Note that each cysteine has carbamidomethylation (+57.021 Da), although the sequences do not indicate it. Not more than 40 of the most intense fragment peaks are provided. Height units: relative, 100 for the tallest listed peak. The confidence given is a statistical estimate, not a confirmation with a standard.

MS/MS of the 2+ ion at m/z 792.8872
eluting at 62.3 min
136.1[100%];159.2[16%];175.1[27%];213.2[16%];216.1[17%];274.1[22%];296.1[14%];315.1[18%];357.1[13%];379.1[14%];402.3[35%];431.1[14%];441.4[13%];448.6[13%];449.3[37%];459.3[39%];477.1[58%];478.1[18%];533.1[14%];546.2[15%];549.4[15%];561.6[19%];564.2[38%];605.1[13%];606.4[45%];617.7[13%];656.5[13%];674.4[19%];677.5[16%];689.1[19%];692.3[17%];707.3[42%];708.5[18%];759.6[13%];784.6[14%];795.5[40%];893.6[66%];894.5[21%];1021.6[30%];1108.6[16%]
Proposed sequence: (-17.03)-QTTYSQVSTGFQVR (firm)
Mods: cyclisation to pyroglutamate on the N-terminus | Elemental formula: C69H105N19O24 | Backbone bonds with an ion: 10 of 13 | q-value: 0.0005 | Protein match: Outer membrane protein assembly factor BamA (bamA, A0ABU5LVK4)
Peak annotations: 136.1 [immonium Y] | 893.6 [y8+] | 477.1 [b4+] | 606.4 [y5+] | 707.3 [y6+] | 459.3 [b4-H2O+] | 564.2 [b5+] | 449.3 [a4+] | 402.3 [y3+] | 1021.6 [y9+] | 175.1 [y1+] | 274.1 [y2+] | 894.5 [y8+ M+1] | 674.4 [b6-H2O+] | 478.1 [b4+ M+1] | 708.5 [y6+ M+1] | 692.3 [b6+] | 1108.6 [y10+] | 213.2 [b2+] | 546.2 [b5-H2O+] | 549.4 [y4+] | 296.1 [b3-H2O+]

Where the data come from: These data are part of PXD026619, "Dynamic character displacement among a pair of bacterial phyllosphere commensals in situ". The study covers Rhizobium sp. Leaf68 and Sphingomonas sp. Leaf257. Proteins were cut into peptides with trypsin. Instrument = Orbitrap Fusion; fragmentation = HCD. Fragment tolerance: 0.5 m/z.